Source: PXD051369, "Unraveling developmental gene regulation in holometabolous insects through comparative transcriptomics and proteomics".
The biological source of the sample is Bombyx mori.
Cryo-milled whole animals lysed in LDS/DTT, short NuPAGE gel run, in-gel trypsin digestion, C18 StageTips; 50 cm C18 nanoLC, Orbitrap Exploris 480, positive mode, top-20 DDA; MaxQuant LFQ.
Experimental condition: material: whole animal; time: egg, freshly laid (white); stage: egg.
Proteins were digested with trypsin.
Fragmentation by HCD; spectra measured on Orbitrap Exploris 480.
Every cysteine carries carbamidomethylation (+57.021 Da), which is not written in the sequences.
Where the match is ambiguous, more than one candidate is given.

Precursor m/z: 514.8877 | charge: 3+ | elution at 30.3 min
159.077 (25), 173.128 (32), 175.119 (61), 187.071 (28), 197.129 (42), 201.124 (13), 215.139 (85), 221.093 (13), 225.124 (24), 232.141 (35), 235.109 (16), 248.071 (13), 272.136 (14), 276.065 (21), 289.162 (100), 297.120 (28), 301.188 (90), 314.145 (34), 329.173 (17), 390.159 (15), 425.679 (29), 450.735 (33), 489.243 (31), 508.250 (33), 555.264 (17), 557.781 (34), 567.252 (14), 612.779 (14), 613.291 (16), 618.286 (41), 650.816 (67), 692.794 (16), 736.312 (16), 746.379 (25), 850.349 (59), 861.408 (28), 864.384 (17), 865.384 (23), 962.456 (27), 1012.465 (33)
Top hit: ASCDFTDKEANER (high)
Monoisotopic mass: 1541.6416 Da
Precursor error: -0.2 ppm
Matched intensity: 23%
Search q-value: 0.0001
Taxon: Bombyx mori
Neutral mass: 1541.641 Da
Order taken from the database: A10-E12
Interpreted peaks: {"175.12": "y1", "618.29": "y5", "489.24": "y4", "861.41": "y7", "962.46": "y8", "159.08": "b2", "746.38": "y6", "555.26": "y9^2", "736.31": "y12^2", "692.79": "y11^2", "612.78": "y10^2"}